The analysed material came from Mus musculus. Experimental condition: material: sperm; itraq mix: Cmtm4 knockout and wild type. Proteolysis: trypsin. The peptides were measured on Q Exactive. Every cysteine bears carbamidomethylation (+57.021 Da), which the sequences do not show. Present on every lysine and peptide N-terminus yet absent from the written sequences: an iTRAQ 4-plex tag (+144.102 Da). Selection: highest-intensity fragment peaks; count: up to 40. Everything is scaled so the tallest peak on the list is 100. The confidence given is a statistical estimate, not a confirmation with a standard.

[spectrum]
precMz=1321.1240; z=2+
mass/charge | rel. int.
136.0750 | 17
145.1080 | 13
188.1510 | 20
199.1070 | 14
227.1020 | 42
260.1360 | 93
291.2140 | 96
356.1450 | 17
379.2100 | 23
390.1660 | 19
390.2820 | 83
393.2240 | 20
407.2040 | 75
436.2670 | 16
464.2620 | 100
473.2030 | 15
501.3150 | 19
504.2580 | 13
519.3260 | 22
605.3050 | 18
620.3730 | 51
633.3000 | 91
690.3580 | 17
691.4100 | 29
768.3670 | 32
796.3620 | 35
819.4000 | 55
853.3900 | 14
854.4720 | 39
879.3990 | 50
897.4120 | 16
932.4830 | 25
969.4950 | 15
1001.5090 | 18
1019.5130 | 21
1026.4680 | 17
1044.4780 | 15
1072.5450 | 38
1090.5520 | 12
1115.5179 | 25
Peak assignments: 291.2140 = y1, 390.2820 = y2, 519.3260 = y3, 620.3730 = y4, 691.4100 = y5, 854.4720 = y6, 969.4950 = y7, 260.1360 = b1, 407.2040 = b2, 504.2580 = b3, 633.3000 = b4, 796.3620 = b5, 897.4120 = b6, 1044.4780 = b7, 1115.5179 = b8, 501.3150 = y3-H2O, 879.3990 = b6-H2O, 1026.4680 = b7-H2O, 379.2100 = a2, 605.3050 = a4, 768.3670 = a5, 199.1070 = internal PE-CO, 227.1020 = internal PE, 390.1660 = internal PEY, 136.0750 = Y immonium, 145.1080 = tag ion
Rank 1: DFPEYTFAIADEEDYATEVK - 99%
Formula: C115[13C]6H173N23[15N]2O41
Calculated monoisotopic mass: 2640.2363 Da
Precursor error: -1.1 ppm
Backbone bonds with an ion: 15 of 19
Protein: Protein disulfide-isomerase A4 (Pdia4, P08003)
Position in protein: 437-456
Organism: Mus musculus
Measured neutral mass: 2640.233 Da
Order not shown by the fragments: I9-E13